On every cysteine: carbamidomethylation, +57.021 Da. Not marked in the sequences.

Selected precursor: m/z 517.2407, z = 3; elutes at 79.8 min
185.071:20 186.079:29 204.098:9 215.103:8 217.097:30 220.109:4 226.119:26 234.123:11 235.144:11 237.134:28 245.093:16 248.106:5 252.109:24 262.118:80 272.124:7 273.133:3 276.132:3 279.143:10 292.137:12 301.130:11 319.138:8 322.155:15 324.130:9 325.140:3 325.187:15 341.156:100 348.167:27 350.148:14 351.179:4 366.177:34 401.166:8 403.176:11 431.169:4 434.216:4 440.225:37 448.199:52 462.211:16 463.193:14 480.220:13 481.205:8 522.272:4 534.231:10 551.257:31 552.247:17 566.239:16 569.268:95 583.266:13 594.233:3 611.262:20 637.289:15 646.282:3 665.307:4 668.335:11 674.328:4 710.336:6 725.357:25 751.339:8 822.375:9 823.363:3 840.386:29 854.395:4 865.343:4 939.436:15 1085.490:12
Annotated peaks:
- y2 +NA, 204.098
- y3 +H, 341.156
- y4 +V, 440.225
- y5 +E, 569.268
- y6 +V, 668.335
- y7 +G, 725.357
- y8 +D, 840.386
- b2 +FN, 262.118
- b3 +W, 448.199
- b4 +Y, 611.262
- b5 +V, 710.336
- y3-NH3, 324.130
- y5-H2O, 551.257
- y5-NH3, 552.247
- y5-H2O++, 276.132
- y8-H2O, 822.375
- y8-NH3, 823.363
- y10-NH3, 1085.490
- b2-NH3, 245.093
- b3-NH3, 431.169
- b4-NH3, 594.233
- a2, 234.123
- a4, 583.266
- int. VD, 215.103
- int. VH, 237.134
- int. HN, 252.109
- int. VDG, 272.124
- int. NW-CO, 273.133
- int. NW, 301.130
- int. WY-CO, 322.155
- int. EVH-H2O, 348.167
- int. WY, 350.148
- int. VHN, 351.179
- int. EVH, 366.177
- int. DGVE, 401.166
- int. EVHN, 480.220
Leading candidate: FNWYVDGVEVHNA [99%]
Modified residues: none
Chemical formula: C72H96N18O21
Monoisotopic mass: 1548.6997 Da
Precursor error: +0.3 ppm
Bond coverage: 10 of 12
Residues whose order the peaks leave open: F1-N2, N12-A13

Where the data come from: The sample was obtained from Homo sapiens. Sample details: material: cerebrospinal fluid microvesicles. MS/MS fragmentation: HCD.